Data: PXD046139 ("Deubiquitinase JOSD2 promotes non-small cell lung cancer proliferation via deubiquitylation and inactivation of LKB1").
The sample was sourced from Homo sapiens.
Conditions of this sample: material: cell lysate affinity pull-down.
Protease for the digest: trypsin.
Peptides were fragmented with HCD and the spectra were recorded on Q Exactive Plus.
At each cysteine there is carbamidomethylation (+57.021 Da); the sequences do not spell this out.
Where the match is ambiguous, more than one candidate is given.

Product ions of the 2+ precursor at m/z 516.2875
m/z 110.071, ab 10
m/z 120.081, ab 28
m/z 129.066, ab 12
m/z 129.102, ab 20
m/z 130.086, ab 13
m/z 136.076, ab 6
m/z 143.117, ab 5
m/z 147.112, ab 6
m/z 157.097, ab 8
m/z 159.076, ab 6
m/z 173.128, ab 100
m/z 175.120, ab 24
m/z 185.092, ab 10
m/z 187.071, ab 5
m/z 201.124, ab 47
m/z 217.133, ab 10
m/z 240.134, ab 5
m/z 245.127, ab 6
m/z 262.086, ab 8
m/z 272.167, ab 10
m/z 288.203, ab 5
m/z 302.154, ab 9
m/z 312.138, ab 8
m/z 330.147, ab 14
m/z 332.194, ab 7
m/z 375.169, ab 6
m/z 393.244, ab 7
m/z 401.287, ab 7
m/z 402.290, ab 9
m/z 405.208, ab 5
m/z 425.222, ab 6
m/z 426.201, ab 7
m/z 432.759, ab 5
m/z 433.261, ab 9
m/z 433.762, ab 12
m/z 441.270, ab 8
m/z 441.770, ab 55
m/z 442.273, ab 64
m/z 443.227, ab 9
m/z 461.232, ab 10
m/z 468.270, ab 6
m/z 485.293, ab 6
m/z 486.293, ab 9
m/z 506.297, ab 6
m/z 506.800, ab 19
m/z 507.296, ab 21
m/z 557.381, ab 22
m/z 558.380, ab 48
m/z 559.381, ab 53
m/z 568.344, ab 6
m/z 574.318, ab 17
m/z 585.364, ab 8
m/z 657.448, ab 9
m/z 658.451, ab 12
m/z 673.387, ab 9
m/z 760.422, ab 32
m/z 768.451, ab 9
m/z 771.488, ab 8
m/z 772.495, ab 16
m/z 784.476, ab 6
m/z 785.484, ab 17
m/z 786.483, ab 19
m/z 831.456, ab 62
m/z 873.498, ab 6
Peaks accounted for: a2 (173.128), y8 (831.456), b2 (201.124), y7 (760.422), y1-H2O (129.102), y5 (574.318), y1-NH3 (130.086), y4 (461.232), y6 (673.387), y4-H2O (443.227), y3 (332.194), y1 (147.112)
Leading candidate: SLASVLEGQK
Probability: 0.90
Modifications: none
Formula: C44H78N12O16
Mass error: -5.3 ppm
Backbone bonds with an ion: 7 of 9
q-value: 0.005
Observed mass: 1030.560 Da